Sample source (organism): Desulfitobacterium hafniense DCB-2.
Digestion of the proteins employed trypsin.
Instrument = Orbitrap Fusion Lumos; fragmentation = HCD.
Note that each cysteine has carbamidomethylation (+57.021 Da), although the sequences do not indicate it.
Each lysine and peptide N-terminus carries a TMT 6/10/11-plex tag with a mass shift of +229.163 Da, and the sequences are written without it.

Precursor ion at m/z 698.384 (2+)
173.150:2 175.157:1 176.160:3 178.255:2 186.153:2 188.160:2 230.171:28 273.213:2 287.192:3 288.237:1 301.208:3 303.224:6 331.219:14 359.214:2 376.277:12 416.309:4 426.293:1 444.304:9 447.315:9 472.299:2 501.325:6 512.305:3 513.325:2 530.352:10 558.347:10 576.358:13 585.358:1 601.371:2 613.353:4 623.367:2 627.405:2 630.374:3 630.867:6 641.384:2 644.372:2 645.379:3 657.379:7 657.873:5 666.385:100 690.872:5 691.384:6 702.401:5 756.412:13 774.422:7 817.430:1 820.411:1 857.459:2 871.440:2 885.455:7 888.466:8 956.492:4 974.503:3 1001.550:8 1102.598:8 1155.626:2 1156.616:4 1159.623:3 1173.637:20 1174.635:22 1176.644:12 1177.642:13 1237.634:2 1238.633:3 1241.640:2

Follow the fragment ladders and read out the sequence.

For the precursor at m/z 698.384 in charge state 2+, the neutral mass is 1394.753 Da.

y series | from C-terminus | start H2O + H+ (19.018):
y1 376.277: +357.259 = K(+229.16)
y2 447.315: +71.038 = A
y3 576.358: +129.043 = E
y4 691.384: +115.026 = D
How far from the last y ion to MH+? 704.38 = an unassigned stretch

b series from the N-terminal end, starting value H+ (1.007):
b1 331.219: +330.212 = T with the terminal +229.16
b2 444.304: +113.085 = L/I
b3 558.347: +114.043 = N
b5 820.411: +262.064 = a gap, perhaps D + M(+15.99), or M + M
From the end of the b ladder to the whole peptide (MH+, less water): 557.34 = an unassigned stretch

Given the precursor mass, the b ion at 558.347 and the y ion at 691.384 break bonds that are 147.04 apart: M(+15.99)

So the match is TLNM[Oxidation]DEAK, and its mass works out to 1394.748 Da. The ladders do not distinguish L from I.

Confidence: secure, 99%
Fragment assignments:
230.171 whole tag
303.224 a(1)
331.219 b(1)
376.277 y(1)
416.309 a(2)
426.293 b(2)-H2O
444.304 b(2)
447.315 y(2)
530.352 a(3)
558.347 b(3)
576.358 y(3)
641.384 b(4)-CH4SO
666.385 parent-CH4SO++
691.384 y(4)
756.412 b(5)-CH4SO
774.422 y(5)-CH4SO
820.411 b(5)
885.455 b(6)-CH4SO
888.466 y(6)-CH4SO
956.492 b(7)-CH4SO
1001.550 y(7)-CH4SO